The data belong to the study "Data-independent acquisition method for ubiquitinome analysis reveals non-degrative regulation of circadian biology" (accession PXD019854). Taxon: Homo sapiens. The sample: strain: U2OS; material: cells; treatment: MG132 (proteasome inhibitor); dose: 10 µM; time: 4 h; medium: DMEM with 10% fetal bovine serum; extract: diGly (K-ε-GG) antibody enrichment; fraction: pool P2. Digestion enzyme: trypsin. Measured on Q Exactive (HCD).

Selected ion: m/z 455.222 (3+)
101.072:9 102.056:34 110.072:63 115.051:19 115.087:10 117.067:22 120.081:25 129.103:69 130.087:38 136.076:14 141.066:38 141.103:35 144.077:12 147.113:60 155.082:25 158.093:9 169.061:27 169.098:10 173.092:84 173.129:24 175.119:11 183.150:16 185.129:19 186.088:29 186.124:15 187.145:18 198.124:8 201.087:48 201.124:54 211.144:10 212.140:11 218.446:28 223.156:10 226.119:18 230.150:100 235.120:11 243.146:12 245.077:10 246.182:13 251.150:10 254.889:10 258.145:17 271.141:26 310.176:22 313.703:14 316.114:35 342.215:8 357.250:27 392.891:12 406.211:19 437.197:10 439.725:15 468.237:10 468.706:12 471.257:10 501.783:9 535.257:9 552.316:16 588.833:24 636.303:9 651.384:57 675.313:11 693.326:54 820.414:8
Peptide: AEDIK(+114.04)GTEC(+57.02)VK [99%]
Molecular formula: C55H94N16O22S; Calculated mass: 1362.6449 Da; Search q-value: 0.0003; Source protein: Zinc finger RNA-binding protein (ZFR, Q96KR1); Protein positions: 517-527; Order not fixed by the main ion series: A1-E2
Fragment assignments:
173.092 → a2
129.103 → y1-H2O
147.113 → y1
693.326 → y6
201.087 → b2
130.087 → y1-NH3
316.114 → b3
102.056 → imm E
406.211 → y3
246.182 → y2
675.313 → y6-H2O
471.257 → int(DIK(+114.04))
468.237 → y7++
535.257 → y4
636.303 → y5